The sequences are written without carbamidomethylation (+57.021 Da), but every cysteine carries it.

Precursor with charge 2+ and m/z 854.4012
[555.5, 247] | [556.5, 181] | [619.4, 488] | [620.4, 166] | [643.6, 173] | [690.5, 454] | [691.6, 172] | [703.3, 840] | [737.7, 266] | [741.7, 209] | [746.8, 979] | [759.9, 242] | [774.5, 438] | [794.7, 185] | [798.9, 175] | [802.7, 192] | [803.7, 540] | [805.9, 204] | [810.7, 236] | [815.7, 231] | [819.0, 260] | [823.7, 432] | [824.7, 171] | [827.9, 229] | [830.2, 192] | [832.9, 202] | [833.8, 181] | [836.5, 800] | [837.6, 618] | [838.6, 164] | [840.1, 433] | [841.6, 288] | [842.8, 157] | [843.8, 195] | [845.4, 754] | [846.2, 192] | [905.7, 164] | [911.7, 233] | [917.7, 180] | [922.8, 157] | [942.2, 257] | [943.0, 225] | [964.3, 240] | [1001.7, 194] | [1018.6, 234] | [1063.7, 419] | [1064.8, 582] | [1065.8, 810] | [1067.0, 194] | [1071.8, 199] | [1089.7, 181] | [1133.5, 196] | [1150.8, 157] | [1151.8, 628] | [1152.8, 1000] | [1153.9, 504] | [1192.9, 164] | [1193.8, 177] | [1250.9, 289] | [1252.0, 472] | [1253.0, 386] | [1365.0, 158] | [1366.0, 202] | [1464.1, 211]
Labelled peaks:
619.4,y5
620.4,y5+i
690.5,y6
691.6,y6+i
703.3,y12^2
746.8,y13^2
803.7,y7
845.4,precursor-18^2
1018.6,b9
1063.7,y9
1089.7,b10
1192.9,y10
Suggested sequence: TDSPDEM[+15.9949]IIAGWQTK
P(correct): 99%
Formula: C73H114N18O27S | Precursor error: +3.3 ppm | Order taken from the database: T1-D2, P4-D5, M7-I8, G11-K15

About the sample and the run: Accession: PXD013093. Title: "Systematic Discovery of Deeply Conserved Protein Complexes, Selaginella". Origin (species): Selaginella moellendorffii. Sample conditions: run type: fraction series; material: green tissue; extract: native protein extract, size exclusion chromatography; fraction: SEC fraction 30. Proteins were cut into peptides with trypsin. Instrument of acquisition: Orbitrap Fusion Lumos. Fragments were measured at unit resolution, so match them within 0.5 m/z.